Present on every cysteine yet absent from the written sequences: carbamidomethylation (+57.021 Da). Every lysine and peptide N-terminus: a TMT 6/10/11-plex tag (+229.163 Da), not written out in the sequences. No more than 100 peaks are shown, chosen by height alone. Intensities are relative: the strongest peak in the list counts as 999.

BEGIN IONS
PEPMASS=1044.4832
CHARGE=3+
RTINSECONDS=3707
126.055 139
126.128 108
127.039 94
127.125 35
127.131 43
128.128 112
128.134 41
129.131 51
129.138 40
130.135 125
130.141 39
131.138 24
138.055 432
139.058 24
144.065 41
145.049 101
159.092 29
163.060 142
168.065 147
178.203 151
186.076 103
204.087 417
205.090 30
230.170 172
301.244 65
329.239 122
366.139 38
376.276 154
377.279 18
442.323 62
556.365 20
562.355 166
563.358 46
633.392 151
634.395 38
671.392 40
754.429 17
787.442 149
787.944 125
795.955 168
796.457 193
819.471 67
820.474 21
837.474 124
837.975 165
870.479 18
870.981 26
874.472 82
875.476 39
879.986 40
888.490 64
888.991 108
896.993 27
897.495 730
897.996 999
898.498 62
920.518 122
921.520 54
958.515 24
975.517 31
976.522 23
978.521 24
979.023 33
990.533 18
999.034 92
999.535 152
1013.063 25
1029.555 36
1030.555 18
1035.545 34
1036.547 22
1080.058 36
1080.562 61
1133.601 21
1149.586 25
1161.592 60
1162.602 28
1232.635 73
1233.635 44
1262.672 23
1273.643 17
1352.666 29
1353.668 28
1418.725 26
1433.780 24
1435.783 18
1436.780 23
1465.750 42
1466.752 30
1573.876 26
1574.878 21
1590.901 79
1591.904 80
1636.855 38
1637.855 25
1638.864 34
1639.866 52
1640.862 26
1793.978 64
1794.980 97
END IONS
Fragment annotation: 897.996 is Y1++ isotope; 897.495 is Y1++; 138.055 is ox HexNAc fragment; 204.087 is ox HexNAc; 796.457 is Y0++ isotope; 230.170 is whole tag; 795.955 is Y0++; 562.355 is y2; 376.276 is y1; 999.535 is Y2++ isotope; 633.392 is y3; 168.065 is ox HexNAc-2H2O; 130.135 is reporter ion; 329.239 is b1; 920.518 is y5; 128.128 is reporter ion; 126.128 is reporter ion; 186.076 is ox HexNAc-H2O; 1794.980 is Y1 isotope; 999.034 is Y2++; 1591.904 is Y0 isotope; 1590.901 is Y0; 819.471 is y4; 301.244 is a1; 1793.978 is Y1; 442.323 is b2; 898.498 is Y1++ 2nd isotope; 1080.562 is Y3++ isotope; 921.520 is y5 isotope; 129.131 is reporter ion; 563.358 is y2 isotope; 127.131 is reporter ion; 128.134 is reporter ion; 144.065 is ox HexNAc fragment; 129.138 is reporter ion; 671.392 is b4; 130.141 is reporter ion; 634.395 is y3 isotope; 366.139 is ox HexHexNAc; 1029.555 is b7; 1080.058 is Y3++; 127.125 is reporter ion; 1035.545 is y6; 205.090 is ox HexNAc isotope; 159.092 is imm. W; 1149.586 is y7; 131.138 is reporter ion; 139.058 is ox HexNAc fragment isotope; 958.515 is b6; 1262.672 is y8; 1036.547 is y6 isotope; 820.474 is y4 isotope; 556.365 is b3; 377.279 is y1 isotope; 1030.555 is b7 isotope; 754.429 is b5-H2O
Matches:
- VIN[+1540.5285]DTWAWK (0.90)
Chemical formula: C128[13C]8H213N17[15N]2O63 | Error: +0.7 ppm | Taxon: Mus musculus | Residues the ladder does not order: none

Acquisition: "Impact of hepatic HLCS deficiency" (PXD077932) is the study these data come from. Material from Mus musculus was analysed. The sample: run type: fraction series; material: liver; genotype: Hlcs floxed; time: 24 h fasted; tmt mix: eGFP-injected control and iCre-injected Hlcs liver knockout; fraction: 9. The digest was prepared with trypsin. The measurements used Orbitrap Fusion Lumos as the mass spectrometer and HCD for fragmentation.